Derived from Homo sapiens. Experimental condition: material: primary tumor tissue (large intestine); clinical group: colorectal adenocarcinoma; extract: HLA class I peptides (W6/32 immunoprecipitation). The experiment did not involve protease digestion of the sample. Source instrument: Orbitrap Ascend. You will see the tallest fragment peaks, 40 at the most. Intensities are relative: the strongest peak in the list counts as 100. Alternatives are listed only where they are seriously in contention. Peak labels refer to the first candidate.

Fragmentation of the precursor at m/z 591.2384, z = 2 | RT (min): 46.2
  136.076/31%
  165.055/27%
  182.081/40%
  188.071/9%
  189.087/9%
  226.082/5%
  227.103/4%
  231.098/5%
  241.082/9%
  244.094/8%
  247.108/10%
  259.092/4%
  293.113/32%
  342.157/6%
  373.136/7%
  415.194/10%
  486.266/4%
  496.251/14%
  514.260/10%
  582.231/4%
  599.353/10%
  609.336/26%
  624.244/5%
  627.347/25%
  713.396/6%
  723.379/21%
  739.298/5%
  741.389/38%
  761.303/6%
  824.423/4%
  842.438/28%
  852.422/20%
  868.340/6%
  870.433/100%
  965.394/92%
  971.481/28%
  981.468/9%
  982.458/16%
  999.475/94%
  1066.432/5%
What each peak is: {"y2": 342.157, "y5": 739.298, "y6": 868.340, "y7": 965.394, "y8": 1066.432, "a2": 189.087, "precursor-H2O++": 582.231}
Best candidate: DTPEEMHHW (0.99)
Mods: none
Elemental formula: C51H68N14O17S
Matched intensity: 16%
Backbone bonds with an ion: 5 of 8
From protein: Unconventional myosin-X (MYO10, Q9HD67)
Position in protein: 1367-1375
Taxon: Homo sapiens
Precursor neutral mass: 1180.462 Da
Likely interfering peptide: EERVINEEY/2 at m/z 590.78, with y1 182.081, b2 259.092, b3 415.194, b4 514.260, b5 627.347, b6 741.389, b7 870.433, b8 999.475